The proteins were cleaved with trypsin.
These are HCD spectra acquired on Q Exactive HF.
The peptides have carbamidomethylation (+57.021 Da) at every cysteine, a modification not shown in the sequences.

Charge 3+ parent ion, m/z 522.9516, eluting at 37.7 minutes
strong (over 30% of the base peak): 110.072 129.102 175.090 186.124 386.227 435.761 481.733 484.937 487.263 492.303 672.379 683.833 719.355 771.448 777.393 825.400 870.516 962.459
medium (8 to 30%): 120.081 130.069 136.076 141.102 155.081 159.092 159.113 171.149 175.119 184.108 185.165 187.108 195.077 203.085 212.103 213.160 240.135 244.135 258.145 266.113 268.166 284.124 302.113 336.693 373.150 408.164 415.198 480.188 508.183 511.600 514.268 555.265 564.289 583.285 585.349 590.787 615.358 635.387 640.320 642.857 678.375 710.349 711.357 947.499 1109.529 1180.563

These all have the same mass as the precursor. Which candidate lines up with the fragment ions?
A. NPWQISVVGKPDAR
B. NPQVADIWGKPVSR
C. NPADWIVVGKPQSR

Answer: C, NPADWIVVGKPQSR. Counting the matched b and y ions gives 3 for A, 3 for B and 15 for C.

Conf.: 99%
Assignments:
W immonium	159.092
y_1	175.119
a_2	184.108
b_2-NH3	195.077
b_2	212.103
y_4²⁺	244.135
b_3-NH3	266.113
internal-PAD	284.124
y_6²⁺	336.693
internal-ADW	373.150
y_7²⁺	386.227
internal-DWI	415.198
y_8²⁺	435.761
y_13³⁺	484.937
y_4	487.263
y_9²⁺	492.303
internal-DWIV	514.268
internal-PADWI	583.285
y_10²⁺	585.349
y_5	615.358
y_11²⁺	642.857
y_6	672.379
y_12²⁺	678.375
y_7	771.448
y_8	870.516